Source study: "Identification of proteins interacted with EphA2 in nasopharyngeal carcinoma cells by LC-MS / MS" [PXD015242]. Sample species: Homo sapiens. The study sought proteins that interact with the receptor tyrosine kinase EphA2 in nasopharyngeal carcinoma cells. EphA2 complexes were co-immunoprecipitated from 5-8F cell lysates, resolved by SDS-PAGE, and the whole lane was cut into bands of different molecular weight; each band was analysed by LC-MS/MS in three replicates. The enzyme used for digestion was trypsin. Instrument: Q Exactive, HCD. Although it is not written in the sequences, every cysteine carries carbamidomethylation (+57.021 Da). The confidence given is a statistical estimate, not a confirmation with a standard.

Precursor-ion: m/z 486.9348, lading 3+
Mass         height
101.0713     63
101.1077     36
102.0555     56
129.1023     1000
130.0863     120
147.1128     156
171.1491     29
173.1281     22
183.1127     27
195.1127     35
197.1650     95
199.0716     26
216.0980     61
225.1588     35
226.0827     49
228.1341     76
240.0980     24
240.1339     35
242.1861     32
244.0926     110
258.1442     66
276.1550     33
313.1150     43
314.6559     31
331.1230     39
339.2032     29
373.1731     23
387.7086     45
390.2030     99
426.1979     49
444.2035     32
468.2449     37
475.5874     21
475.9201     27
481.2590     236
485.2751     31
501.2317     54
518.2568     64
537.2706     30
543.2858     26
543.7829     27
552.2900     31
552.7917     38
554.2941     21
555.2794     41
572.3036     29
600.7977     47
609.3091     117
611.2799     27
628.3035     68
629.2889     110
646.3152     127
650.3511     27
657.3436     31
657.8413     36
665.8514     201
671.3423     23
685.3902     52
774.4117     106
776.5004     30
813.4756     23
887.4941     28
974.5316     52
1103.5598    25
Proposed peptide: KLNGILADEMGLGK
Estimated probability: 65%
Close rivals: KADWALRWIGDK - 10%
Another sequence also explains some of the peaks.
Precursor neutral mass: 1457.783 Da
Peak labels for the first candidate:
101.11 → a1
102.06 → Imm-E
129.10 → y1-18
130.09 → y1-17
147.11 → y1
225.16 → b2-17
228.13 → internal GLG
242.19 → b2
339.20 → b3-17
481.26 → precursor-17(3+)
543.29 → b10(2+)
543.78 → y11-17(2+)
552.29 → y11(2+)
552.79 → y11(2+) M+1
600.80 → y12-17(2+)
609.31 → y12(2+)
657.34 → y13-17(2+)
657.84 → y13-17(2+) M+1
665.85 → y13(2+)
1103.56 → y11